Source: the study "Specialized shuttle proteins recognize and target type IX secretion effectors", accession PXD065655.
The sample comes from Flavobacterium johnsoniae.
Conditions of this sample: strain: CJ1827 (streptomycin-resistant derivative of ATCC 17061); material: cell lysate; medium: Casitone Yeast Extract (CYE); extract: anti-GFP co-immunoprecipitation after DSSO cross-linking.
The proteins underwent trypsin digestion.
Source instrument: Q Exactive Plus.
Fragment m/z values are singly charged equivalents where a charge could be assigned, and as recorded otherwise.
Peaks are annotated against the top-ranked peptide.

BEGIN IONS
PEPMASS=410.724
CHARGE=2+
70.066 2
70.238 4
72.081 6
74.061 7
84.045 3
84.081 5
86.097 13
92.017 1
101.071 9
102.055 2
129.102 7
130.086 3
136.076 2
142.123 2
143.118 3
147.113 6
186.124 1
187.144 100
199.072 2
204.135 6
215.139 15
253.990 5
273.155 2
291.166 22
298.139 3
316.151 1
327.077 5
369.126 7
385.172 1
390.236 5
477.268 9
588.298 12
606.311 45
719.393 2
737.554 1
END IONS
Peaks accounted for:
  187.14 a2
  606.31 y6
  291.17 y3
  215.14 b2
  86.10 L/I immonium
  588.30 y6-H2O
  477.27 y5
  74.06 a1
  129.10 y1-H2O
  147.11 y1
  72.08 V immonium
  204.14 y2
  84.08 K-NH3 immonium
  390.24 y4
  84.05 E-H2O immonium
  130.09 y1-NH3
  298.14 internal ESV-H2O
  719.39 y7
  273.16 y3-H2O
  102.06 E immonium
  186.12 y2-H2O
  316.15 internal ESV
Potential peptides:
  TIESVSGK	0.99
Modifications: none
Formula: C34H61N9O14
Calculated mass: 819.4338 Da
Explained intensity: 86%
Bonds covered: 7 of 7
Protein's organism: Flavobacterium johnsoniae
Neutral mass: 819.433 Da